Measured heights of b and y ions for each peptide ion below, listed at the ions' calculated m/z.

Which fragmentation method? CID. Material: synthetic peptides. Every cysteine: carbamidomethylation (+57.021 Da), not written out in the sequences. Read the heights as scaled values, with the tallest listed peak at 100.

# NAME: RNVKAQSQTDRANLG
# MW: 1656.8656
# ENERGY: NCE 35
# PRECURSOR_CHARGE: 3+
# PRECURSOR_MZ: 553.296
189.123, 5 y2
271.151, 5 b2
285.180, 5 b5(2+)
303.166, 1 y3
323.169, 1 y6(2+)
349.209, 4 b6(2+)
370.220, 33 b3
374.203, 4 y4
392.725, 7 b7(2+)
437.723, 4 y8(2+)
456.754, 10 b8(2+)
481.239, 10 y9(2+)
498.315, 37 b4
507.278, 8 b9(2+)
530.305, 39 y5
545.268, 3 y10(2+)
564.791, 17 b10(2+)
569.352, 14 b5
580.786, 1 y11(2+)
642.842, 10 b11(2+)
644.834, 2 y12(2+)
645.331, 27 y6
678.361, 26 b12(2+)
694.368, 1 y13(2+)
697.410, 20 b6
735.382, 100 b13(2+)
746.379, 72 y7
751.390, 7 y14(2+)
784.442, 3 b7
791.924, 10 b14(2+)
874.438, 25 y8
912.501, 1 b8
961.470, 35 y9
1013.549, 1 b9
1089.528, 2 y10
1128.576, 1 b10
1160.565, 2 y11
END

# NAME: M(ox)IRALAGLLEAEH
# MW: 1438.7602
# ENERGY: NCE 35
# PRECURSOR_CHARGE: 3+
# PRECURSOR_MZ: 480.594
143.063, 1 y2(2+)
156.077, 5 y1
243.103, 2 y4(2+)
261.127, 1 b2
285.119, 4 y2
299.645, 25 y5(2+)
301.178, 2 b5(2+)
336.697, 7 b6(2+)
356.156, 21 y3
356.187, 21 y6(2+)
365.207, 12 b7(2+)
384.698, 9 y7(2+)
417.228, 1 b3
420.217, 3 y8(2+)
421.749, 100 b8(2+)
478.292, 1 b9(2+)
485.199, 5 y4
488.265, 1 b4
512.277, 1 y10(2+)
542.813, 16 b10(2+)
578.331, 10 b11(2+)
590.328, 1 y11(2+)
598.283, 59 y5
601.349, 4 b5
646.870, 1 y12(2+)
672.386, 11 b6
711.367, 3 y6
729.408, 17 b7
768.389, 6 y7
839.426, 1 y8
842.492, 33 b8
955.576, 1 b9
1084.618, 1 b10
END

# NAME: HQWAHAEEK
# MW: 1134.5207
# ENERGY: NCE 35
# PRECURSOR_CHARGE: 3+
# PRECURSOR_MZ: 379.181
147.113, 19 y1
203.103, 1 y3(2+)
262.124, 8 b4(2+)
266.125, 13 b2
276.155, 35 y2
307.151, 24 y5(2+)
330.654, 59 b5(2+)
366.172, 100 b6(2+)
405.198, 10 y3
430.694, 75 b7(2+)
435.709, 12 y7(2+)
452.204, 39 b3
476.235, 25 y4
495.215, 39 b8(2+)
499.738, 29 y8(2+)
523.241, 14 b4
613.294, 4 y5
660.300, 5 b5
684.331, 2 y6
860.380, 1 b7
870.410, 1 y7
END